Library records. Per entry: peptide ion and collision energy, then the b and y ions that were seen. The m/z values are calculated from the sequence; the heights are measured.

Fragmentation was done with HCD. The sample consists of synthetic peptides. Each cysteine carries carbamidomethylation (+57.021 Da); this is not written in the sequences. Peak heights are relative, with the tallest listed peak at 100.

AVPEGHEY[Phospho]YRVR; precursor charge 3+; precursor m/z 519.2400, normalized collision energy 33
171.1128 12 b2+
175.1190 10 y1+
274.1874 2 y2+
418.6944 3 y5++
483.2157 5 y6++
551.7451 13 y7++
580.2559 67 y8++
593.3518 3 y4+
644.7772 33 y9++
693.3035 100 y10++
836.3815 7 y5+
965.4241 7 y6+

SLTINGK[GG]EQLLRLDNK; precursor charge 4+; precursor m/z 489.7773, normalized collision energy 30
147.1128 11 y1+
201.1234 26 b2+
261.1557 34 y2+
302.1711 5 b3+
376.1827 3 y3+
379.7296 2 y6++
436.2716 4 y7++
457.5965 4 y10+++
476.6037 5 y11+++
489.9474 6 b12+++
500.3009 5 y8++
514.6180 9 y12+++
552.3127 6 y13+++
564.8222 18 y9++
585.9952 16 y14+++
586.3195 12 b6+
645.3679 5 y5+
685.8912 9 y10++
714.4019 36 y11++
758.4519 4 y6+
771.4233 100 y12++
827.9654 7 y13++
828.4574 6 b7+
871.5359 3 y7+
878.4892 5 y14++
999.5945 3 y8+
1128.6372 4 y9+

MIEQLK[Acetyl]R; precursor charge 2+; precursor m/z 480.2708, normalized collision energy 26
175.1190 11 y1+
245.1318 17 b2+
345.2245 9 y2+
374.1744 3 b3+
414.7505 8 y6++
458.3085 15 y3+
586.3671 22 y4+
715.4097 100 y5+
828.4938 18 y6+

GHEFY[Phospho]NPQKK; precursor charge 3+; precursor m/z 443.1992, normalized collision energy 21
147.1128 11 y1+
195.0876 65 b2+
250.6632 23 y4++
275.2078 8 y2+
307.6847 2 y5++
324.1302 13 b3+
357.6178 4 b5++
403.2664 4 y3+
414.6393 9 b6++
429.1995 4 y6++
463.1656 2 b7++
471.1987 13 b4+
500.3191 31 y4+
502.7337 35 y7++
567.2550 100 y8++
614.3621 4 y5+
714.2283 15 b5+
828.2712 22 b6+
857.3917 2 y6+
1053.3826 8 b8+

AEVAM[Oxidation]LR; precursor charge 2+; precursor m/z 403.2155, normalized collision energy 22
175.1190 2 y1+
201.0870 62 b2+
253.6414 2 y4++
288.2030 4 y2+
300.1554 8 b3+
303.1756 17 y5++
367.6969 2 y6++
435.2384 9 y3+
506.2755 49 y4+
605.3439 100 y5+
734.3865 4 y6+

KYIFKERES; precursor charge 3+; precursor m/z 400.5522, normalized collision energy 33
106.0499 3 y1+
324.6692 4 y5++
391.1936 18 y3+
398.2034 20 y6++
405.2496 6 b3+
454.7455 10 y7++
520.2361 80 y4+
536.2771 18 y8++
648.3311 51 y5+
795.3995 100 y6+
908.4836 8 y7+

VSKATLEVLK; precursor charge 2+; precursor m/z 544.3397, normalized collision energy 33
147.1128 37 y1+
187.1077 9 b2+
260.1969 24 y2+
315.2027 5 b3+
359.2653 15 y3+
365.2107 1 b7++
386.2398 11 b4+
451.2895 35 y8++
487.2875 3 b5+
488.3079 10 y4+
494.8055 41 y9++
600.3715 4 b6+
601.3920 11 y5+
702.4396 47 y6+
729.4141 17 b7+
773.4767 100 y7+
828.4825 8 b8+
901.5717 23 y8+
941.5666 2 b9+
988.6037 20 y9+

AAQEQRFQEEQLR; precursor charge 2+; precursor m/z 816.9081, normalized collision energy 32
175.1190 67 y1+
416.2616 50 y3+
545.3042 50 y4+
617.3204 100 y9++
802.4053 17 y6+
949.4738 50 y7+
1088.5120 50 b9+
1217.5546 50 b10+
1458.6971 17 b12+

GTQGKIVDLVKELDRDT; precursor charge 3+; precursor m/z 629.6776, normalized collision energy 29
120.0655 37 y1+
159.0764 46 b2+
344.1565 7 b4+
391.1936 23 y3+
400.2191 7 b8++
438.7247 74 y7++
456.7611 9 b9++
488.2589 20 y8++
506.2205 23 y4+
544.8010 46 y9++
585.3355 12 b6+
602.3144 15 y10++
619.3046 46 y5+
634.8641 15 b12++
651.8486 17 y11++
684.4039 10 b7+
691.4061 6 b13++
708.3907 44 y12++
748.3472 100 y6+
748.9196 9 b14++
772.4381 16 y13++
799.4308 44 b8+
800.9489 90 y14++
864.9781 21 y15++
876.4421 80 y7+
912.5149 33 b9+
975.5106 13 y8+
1011.5833 28 b10+
1203.6216 5 y10+

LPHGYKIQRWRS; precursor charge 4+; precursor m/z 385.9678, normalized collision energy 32
211.1441 1 b2+
262.1510 1 y2+
366.6986 4 y5++
423.2407 11 y6++
444.2424 64 y10+++
448.2303 9 y3+
476.5934 6 y11+++
479.2738 2 b11+++
487.2881 7 y7++
568.8198 11 y8++
597.3306 100 y9++
665.8600 35 y10++

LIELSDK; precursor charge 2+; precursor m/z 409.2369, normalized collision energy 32
147.1128 29 y1+
227.1754 17 b2+
262.1397 27 y2+
349.1718 51 y3+
352.6949 1 y6++
356.2180 4 b3+
462.2558 31 y4+
591.2985 100 y5+
671.3610 1 b6+
704.3825 39 y6+

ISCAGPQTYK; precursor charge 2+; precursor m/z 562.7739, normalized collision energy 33
147.1128 28 y1+
201.1234 26 b2+
310.1761 13 y2+
318.6712 2 y5++
347.1819 6 y6++
361.1540 7 b3+
411.2238 21 y3+
432.1911 3 b4+
462.7158 29 y8++
506.2318 9 y9++
539.2824 3 y4+
636.3351 36 y5+
693.3566 100 y6+
764.3937 93 y7+
924.4244 66 y8+
1011.4564 97 y9+

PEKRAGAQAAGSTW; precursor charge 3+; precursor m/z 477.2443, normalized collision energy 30
205.0972 100 y1+
227.1026 14 b2+
306.1448 22 y2+
355.7008 1 b7++
419.7301 13 b8++
455.2487 42 b9++
490.7672 42 b10++
519.2780 54 b11++
562.7940 39 b12++
613.3178 34 b13++
710.3944 3 b7+
838.4530 5 b8+
909.4901 5 b9+
980.5272 3 b10+
1037.5487 5 b11+

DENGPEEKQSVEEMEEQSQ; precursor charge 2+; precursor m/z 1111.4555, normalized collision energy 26
147.0764 53 y1+
234.1084 100 y2+
245.0768 10 b2+
359.1198 10 b3+
362.1670 67 y3+
416.1412 15 b4+
491.2096 25 y4+
620.2522 22 y5+
642.2366 13 b6+
736.3128 56 b13++
751.2927 33 y6+
771.2792 22 b7+
801.8331 15 b14++
866.3543 43 b15++
880.3353 15 y7+
899.3741 11 b8+
903.8885 30 y15++
930.8756 36 b16++
932.3993 20 y16++
989.4207 9 y17++
994.9049 26 b17++
1009.3779 26 y8+
1027.4327 31 b9+
1038.4209 49 b18++
1114.4647 18 b10+
1213.5331 49 b11+
1342.5757 34 b12+
1471.6183 23 b13+